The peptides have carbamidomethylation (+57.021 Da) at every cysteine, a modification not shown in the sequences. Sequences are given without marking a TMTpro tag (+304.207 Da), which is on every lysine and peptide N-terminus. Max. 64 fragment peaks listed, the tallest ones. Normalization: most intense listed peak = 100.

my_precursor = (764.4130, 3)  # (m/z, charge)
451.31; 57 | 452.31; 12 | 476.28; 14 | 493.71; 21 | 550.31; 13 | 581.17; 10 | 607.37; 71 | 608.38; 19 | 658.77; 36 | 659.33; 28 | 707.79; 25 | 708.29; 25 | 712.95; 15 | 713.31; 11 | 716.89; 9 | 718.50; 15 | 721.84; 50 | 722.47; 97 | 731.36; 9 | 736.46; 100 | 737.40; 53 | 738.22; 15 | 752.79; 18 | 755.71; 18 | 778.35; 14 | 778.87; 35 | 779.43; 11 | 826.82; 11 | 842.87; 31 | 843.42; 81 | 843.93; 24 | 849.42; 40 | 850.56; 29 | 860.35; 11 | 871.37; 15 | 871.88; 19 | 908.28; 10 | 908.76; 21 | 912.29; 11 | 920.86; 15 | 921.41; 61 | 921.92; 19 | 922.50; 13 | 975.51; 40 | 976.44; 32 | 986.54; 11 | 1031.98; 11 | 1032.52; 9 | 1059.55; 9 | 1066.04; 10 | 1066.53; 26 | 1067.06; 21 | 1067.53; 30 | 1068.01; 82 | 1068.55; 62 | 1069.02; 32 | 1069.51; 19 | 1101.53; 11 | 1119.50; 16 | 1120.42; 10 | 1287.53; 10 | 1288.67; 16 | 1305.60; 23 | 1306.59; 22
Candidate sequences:
1. AVQQEDGSWHIEGVK | almost certain, 99%
Modifications: only the fixed ones | Calculated mass: 2290.2203 Da | Precursor error: -1.4 ppm | Intensity explained: 44% | Cleavages seen: 10 of 14 | Protein: Broad-specificity linear acyl-CoA dehydrogenase FadE5 (KY5_4145c, A0A291QCH4) | Residues: 180-194 | Observed mass: 2290.217 Da
Marked peaks: 451.31 = y1 | 550.31 = y2 | 607.37 = y3 | 736.46 = y4 | 849.42 = y5 | 986.54 = y6 | 658.77 = y9^2 | 731.36 = b4 | 975.51 = b6 | 1032.52 = b7 | 1119.50 = b8 | 1305.60 = b9 | 721.84 = b10^2 | 778.87 = b11^2 | 842.87 = b12^2 | 871.88 = b13^2 | 921.41 = b14^2 | 1101.53 = b8-H2O | 712.95 = b10-H2O^2 | 452.31 = y1 13C | 608.38 = y3 13C | 737.40 = y4 13C | 1120.42 = b8 13C | 1306.59 = b9 13C

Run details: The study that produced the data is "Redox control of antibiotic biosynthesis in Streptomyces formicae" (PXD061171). The sample under study is from Streptomyces formicae. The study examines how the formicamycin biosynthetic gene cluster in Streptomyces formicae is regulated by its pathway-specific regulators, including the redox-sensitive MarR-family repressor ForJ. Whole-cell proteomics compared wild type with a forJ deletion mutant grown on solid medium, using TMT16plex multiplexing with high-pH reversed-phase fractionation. Sample details: material: whole-cell biomass; medium: SFM agar; time: 5 days growth. Enzymatic digestion was performed using trypsin. The spectra come from Orbitrap Eclipse, and fragmentation was by CID. MS2 resolution: low (0.5 m/z tolerance).